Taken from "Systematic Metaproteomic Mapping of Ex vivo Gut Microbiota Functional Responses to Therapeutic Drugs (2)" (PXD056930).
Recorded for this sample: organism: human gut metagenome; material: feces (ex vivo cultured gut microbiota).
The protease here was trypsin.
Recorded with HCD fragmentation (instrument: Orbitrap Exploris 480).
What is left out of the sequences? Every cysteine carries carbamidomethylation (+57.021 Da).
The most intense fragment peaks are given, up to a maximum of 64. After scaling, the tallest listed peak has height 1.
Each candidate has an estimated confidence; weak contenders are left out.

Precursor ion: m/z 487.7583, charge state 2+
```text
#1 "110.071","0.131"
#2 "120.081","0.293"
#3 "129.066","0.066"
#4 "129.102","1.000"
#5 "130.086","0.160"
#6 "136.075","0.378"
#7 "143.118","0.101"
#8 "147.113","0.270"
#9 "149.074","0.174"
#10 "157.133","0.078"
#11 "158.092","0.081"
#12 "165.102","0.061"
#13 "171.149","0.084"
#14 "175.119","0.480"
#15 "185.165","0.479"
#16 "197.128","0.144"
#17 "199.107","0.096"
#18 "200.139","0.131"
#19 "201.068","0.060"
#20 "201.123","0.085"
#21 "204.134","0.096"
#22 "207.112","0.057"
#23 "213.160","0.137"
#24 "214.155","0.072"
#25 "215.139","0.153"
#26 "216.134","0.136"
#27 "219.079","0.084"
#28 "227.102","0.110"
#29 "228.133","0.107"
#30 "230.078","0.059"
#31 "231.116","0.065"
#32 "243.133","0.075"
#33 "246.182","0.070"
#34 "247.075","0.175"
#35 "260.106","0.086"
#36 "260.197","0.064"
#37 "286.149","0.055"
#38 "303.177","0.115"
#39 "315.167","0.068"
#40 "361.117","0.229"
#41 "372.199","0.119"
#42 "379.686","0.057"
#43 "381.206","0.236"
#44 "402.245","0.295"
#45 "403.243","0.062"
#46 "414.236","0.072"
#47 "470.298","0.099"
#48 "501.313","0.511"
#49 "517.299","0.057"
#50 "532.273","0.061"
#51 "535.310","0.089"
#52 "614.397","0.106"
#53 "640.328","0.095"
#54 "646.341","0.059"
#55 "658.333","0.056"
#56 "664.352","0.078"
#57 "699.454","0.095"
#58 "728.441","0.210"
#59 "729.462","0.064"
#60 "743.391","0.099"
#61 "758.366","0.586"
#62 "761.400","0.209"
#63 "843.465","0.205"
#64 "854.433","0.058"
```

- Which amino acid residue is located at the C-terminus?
  Arginine [R].

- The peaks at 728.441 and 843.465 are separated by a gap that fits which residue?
  Taking the difference yields 115.024, in agreement with aspartate (D), residue mass 115.027.

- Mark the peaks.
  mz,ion
175.119,y1
303.177,y3
402.245,y4
501.313,y5
614.397,y6
728.441,y7
843.465,y8
247.075,b2
361.117,b3
158.092,y1-NH3
286.149,y3-NH3
219.079,a2
228.133,internal-VGA

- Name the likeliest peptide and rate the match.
  #1 MDNIVVGAR - 99%

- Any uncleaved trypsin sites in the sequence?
  No missed cleavages.

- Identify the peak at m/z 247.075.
  That peak, m/z 247.075, is b2: the first 2 residues (MD), charge 1+.